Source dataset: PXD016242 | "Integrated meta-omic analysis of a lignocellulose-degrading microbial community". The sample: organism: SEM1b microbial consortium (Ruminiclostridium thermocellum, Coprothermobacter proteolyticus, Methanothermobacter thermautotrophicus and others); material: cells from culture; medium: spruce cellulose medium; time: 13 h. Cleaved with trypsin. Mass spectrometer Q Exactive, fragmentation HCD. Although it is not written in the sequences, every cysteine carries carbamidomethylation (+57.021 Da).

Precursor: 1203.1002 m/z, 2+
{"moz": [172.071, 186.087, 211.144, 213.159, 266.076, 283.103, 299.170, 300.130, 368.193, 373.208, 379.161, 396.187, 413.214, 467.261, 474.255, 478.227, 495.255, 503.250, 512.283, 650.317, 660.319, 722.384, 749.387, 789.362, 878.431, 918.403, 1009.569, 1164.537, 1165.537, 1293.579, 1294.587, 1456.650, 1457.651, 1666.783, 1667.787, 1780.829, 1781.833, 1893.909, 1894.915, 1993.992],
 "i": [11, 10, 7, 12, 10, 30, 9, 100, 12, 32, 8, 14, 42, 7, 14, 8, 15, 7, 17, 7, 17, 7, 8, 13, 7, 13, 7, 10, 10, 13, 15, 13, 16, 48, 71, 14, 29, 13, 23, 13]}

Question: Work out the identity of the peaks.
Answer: y3 = 373.21 | y4 = 474.26 | y6 = 660.32 | y7 = 789.36 | y8 = 918.40 | y10 = 1164.54 | y11 = 1293.58 | y12 = 1456.65 | y14 = 1666.78 | y15 = 1780.83 | y16 = 1893.91 | b2 = 172.07 | b3 = 300.13 | b4 = 413.21 | b5 = 512.28 | b3-NH3 = 283.10 | b4-NH3 = 396.19 | b5-NH3 = 495.26 | b7-NH3 = 722.38 | GQ internal = 186.09 | PL internal = 211.14 | IV internal = 213.16 | GQI internal = 299.17 | PLYE internal = 503.25 | PLYEF internal = 650.32 | PLYEFV internal = 749.39 | y10 M+1 = 1165.54 | y11 M+1 = 1294.59 | y12 M+1 = 1457.65 | y14 M+1 = 1667.79 | y15 M+1 = 1781.83 | y16 M+1 = 1894.92

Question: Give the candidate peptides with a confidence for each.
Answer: NGQIVLNPLYEFVEEGETPEK
Conf.: 99%

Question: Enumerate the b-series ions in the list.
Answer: b2, b3, b4 and b5.

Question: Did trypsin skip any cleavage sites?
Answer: No missed sites.

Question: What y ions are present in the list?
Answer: y3, y4, y6, y7, y8, y10, y11, y12, y14, y15 and y16.

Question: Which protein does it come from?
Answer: Type II secretion system protein E (Cthe_1339, A3DF42, Acetivibrio thermocellus), residues 364 to 384.